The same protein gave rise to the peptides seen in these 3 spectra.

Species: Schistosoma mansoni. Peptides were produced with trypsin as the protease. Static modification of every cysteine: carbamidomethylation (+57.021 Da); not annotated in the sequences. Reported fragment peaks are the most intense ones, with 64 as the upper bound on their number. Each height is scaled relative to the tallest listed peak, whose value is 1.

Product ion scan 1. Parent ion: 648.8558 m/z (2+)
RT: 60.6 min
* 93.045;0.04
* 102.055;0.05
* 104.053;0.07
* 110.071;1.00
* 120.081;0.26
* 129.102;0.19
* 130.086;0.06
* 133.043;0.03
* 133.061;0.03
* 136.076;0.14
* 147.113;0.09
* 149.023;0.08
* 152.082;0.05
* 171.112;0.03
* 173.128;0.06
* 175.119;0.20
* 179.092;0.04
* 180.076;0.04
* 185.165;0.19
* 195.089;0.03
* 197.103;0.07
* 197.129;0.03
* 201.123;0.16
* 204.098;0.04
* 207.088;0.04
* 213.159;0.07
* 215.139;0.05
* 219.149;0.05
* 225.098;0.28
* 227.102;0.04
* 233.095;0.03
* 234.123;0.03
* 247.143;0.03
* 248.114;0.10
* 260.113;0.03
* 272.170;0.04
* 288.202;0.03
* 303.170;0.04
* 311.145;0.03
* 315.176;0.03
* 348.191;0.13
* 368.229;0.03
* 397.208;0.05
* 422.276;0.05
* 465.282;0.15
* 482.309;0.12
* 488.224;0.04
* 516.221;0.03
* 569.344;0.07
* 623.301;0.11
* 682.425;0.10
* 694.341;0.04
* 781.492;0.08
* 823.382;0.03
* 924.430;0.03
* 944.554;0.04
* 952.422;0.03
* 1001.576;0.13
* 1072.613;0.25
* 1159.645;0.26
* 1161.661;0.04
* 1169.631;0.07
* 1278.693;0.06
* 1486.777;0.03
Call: HSAGYVLSPPLR, probability 0.99
Fragment assignments: 175.12 (y1), 288.20 (y2), 482.31 (y4), 569.34 (y5), 682.43 (y6), 781.49 (y7), 944.55 (y8), 1001.58 (y9), 1072.61 (y10), 1159.65 (y11), 225.10 (b2), 516.22 (b5), 368.23 (y3-NH3), 465.28 (y4-NH3), 207.09 (b2-H2O), 197.10 (a2), 488.22 (a5), 173.13 (int LS-CO), 185.17 (int VL-CO), 201.12 (int LS), 213.16 (int VL), 110.07 (H immonium), 136.08 (Y immonium)

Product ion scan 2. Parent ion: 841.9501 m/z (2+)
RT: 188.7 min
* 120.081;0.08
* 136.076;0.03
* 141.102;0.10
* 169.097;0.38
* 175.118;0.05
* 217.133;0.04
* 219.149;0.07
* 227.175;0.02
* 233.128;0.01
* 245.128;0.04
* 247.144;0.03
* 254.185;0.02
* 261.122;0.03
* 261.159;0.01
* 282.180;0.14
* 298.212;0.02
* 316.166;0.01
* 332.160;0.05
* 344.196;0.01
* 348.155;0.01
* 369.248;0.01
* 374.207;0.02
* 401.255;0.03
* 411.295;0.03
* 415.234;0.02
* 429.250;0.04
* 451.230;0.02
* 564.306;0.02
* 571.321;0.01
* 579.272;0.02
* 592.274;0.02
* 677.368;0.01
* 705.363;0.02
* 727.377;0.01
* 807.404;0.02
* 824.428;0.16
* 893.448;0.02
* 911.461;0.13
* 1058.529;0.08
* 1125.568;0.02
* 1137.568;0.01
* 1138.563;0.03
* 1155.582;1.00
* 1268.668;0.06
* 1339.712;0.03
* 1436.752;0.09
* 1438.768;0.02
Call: FVPALPFSPYIFER, probability 0.99
Fragment assignments: 175.12 (y1), 451.23 (y3), 727.38 (y5), 824.43 (y6), 911.46 (y7), 1058.53 (y8), 1155.58 (y9), 1268.67 (y10), 1339.71 (y11), 1436.75 (y12), 247.14 (b2), 344.20 (b3), 415.23 (b4), 807.40 (y6-NH3), 893.45 (y7-H2O), 1137.57 (y9-H2O), 1138.56 (y9-NH3), 219.15 (a2), 141.10 (int PA-CO), 169.10 (int PA), 217.13 (int PF-CO), 233.13 (int PY-CO), 245.13 (int PF), 261.12 (int PY), 261.16 (int IF), 282.18 (int PAL), 332.16 (int PFS), 348.16 (int SPY), 374.21 (int PYI), 429.25 (int ALPF), 592.27 (int PFSPY), 705.36 (int PFSPYI), 120.08 (F immonium), 136.08 (Y immonium)

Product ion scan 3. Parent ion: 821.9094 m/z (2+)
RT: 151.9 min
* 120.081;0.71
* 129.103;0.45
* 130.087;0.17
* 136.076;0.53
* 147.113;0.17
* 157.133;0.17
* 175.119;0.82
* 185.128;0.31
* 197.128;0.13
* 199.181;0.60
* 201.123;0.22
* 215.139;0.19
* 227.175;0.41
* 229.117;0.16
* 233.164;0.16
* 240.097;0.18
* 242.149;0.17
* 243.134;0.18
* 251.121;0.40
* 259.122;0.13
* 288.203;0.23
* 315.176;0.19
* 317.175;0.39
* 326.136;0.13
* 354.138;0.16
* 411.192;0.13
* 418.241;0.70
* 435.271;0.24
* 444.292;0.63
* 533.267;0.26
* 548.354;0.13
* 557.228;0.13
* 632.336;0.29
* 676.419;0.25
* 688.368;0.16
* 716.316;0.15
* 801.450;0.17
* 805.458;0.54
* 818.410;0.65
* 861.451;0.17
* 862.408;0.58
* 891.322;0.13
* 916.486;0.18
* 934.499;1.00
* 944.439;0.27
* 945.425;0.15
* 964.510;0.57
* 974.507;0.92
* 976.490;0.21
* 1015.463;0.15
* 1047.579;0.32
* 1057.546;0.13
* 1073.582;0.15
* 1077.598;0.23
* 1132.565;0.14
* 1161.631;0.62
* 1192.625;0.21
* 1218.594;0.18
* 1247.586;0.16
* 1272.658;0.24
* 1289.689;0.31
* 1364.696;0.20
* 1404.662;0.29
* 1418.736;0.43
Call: MFTADIYIEDGVIR, probability 0.99
Fragment assignments: 175.12 (y1), 288.20 (y2), 444.29 (y4), 688.37 (y6), 801.45 (y7), 964.51 (y8), 1077.60 (y9), 1192.63 (y10), 632.34 (y11^2+), 1364.70 (y12), 251.12 (a2), 120.08 (F immonium), 136.08 (Y immonium)

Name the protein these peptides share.
dihydropyrimidinase (G4VES1).

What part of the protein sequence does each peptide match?
MFTADIYIEDGVIR (37-50), HSAGYVLSPPLR (303-314), FVPALPFSPYIFER (474-487).

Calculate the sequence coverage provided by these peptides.
7% of the sequence (40 out of 587 residues).